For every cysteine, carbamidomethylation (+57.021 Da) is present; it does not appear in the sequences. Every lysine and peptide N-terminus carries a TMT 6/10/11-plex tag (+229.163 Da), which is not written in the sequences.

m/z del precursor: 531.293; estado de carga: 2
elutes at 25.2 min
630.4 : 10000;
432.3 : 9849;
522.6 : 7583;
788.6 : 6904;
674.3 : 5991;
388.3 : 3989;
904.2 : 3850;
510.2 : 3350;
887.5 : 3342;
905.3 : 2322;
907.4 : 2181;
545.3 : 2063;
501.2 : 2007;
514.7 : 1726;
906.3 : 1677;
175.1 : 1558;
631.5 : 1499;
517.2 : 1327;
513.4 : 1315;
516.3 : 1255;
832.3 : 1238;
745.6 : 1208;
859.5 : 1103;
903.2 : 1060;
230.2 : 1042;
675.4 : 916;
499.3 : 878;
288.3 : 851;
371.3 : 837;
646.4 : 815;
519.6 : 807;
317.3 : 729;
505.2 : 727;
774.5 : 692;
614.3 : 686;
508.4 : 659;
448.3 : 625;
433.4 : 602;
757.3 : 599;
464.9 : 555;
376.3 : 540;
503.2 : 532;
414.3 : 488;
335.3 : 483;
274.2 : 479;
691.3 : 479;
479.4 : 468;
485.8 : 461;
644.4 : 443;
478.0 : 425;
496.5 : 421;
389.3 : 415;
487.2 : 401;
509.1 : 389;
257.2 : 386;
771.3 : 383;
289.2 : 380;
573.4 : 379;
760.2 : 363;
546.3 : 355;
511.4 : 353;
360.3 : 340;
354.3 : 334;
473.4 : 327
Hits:
1. SDLENVR (99%)
Mods: only the fixed ones; Molecular formula: C41[13C]4H77N12[15N]O16; Calculated monoisotopic mass: 1060.5716 Da; Organism: Homo sapiens; Precursor neutral mass: 1060.571 Da; Order not shown by the fragments: none
Matched peaks: 630.4 (y5); 432.3 (b2); 522.6 (parent-H2O++); 788.6 (b5); 674.3 (b4); 388.3 (y3); 887.5 (b6); 545.3 (b3); 175.1 (y1); 631.5 (y5 isotope); 517.2 (y4); 859.5 (a6); 675.4 (b4 isotope); 499.3 (y4-H2O); 371.3 (y3-NH3); 646.4 (a4); 317.3 (b1); 433.4 (b2 isotope); 414.3 (b2-H2O); 274.2 (y2); 389.3 (y3 isotope); 257.2 (y2-NH3); 546.3 (b3 isotope)

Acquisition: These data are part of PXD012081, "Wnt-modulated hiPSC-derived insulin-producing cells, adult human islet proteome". organism=Homo sapiens. Sample details: run type: fraction series; material: hiPSC-derived pancreatic endocrine cells and adult pancreatic islets (mixed in TMT pool); extract: basic pH reversed-phase peptide fraction. Proteins were proteolysed with trypsin. Tandem mass spectra were obtained on Orbitrap Fusion by means of CID fragmentation. Low-resolution MS/MS; allow 0.5 m/z on fragment masses.